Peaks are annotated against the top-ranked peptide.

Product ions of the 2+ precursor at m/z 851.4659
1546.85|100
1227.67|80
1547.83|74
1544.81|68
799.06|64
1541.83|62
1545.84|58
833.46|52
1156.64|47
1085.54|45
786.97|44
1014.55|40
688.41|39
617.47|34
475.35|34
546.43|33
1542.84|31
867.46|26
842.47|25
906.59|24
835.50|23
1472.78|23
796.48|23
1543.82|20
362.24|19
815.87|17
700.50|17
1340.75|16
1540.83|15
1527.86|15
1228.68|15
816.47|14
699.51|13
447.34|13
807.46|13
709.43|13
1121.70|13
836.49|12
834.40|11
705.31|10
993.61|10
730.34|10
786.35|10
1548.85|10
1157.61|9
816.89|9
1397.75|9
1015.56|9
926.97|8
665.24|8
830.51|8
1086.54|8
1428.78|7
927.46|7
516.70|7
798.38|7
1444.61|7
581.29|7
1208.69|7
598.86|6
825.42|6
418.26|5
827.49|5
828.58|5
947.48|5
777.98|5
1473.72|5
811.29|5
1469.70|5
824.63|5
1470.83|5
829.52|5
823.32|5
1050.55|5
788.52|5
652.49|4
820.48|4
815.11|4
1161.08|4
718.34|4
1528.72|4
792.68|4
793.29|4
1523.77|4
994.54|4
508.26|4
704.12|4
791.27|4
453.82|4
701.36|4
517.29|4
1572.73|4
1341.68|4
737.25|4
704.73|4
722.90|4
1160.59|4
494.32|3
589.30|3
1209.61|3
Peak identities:
y4 494.32
y5 581.29
y6 652.49
y7 709.43
y8 796.48
y9 867.46
y10 1014.55
y11 1085.54
y12 1156.64
y13 1227.67
y14 1340.75
b1 362.24
b2 475.35
b3 546.43
b4 617.47
b5 688.41
b6 835.50
b7 906.59
b8 993.61
b9 1050.55
b10 1121.70
b11 1208.69
b13 1428.78
b14 1527.86
a2 447.34
a6 807.46
p-H2O²⁺ 842.47
b6 isotope 836.49
b8 isotope 994.54
y10 isotope 1015.56
y11 isotope 1086.54
y12 isotope 1157.61
y13 isotope 1228.68
y14 isotope 1341.68
b14 isotope 1528.72
Hits:
1) (tmtpro)-GIAAAFASGASGYVR | 99%
Mods: a TMTpro tag on the N-terminus; Formula: C70[13C]7H121N19[15N]2O22

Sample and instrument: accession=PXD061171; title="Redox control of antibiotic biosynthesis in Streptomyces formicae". The biological source of the sample is Streptomyces formicae. Proteins were cut into peptides with trypsin. Instrument: Orbitrap Eclipse, CID. Fragment tolerance: 0.5 m/z.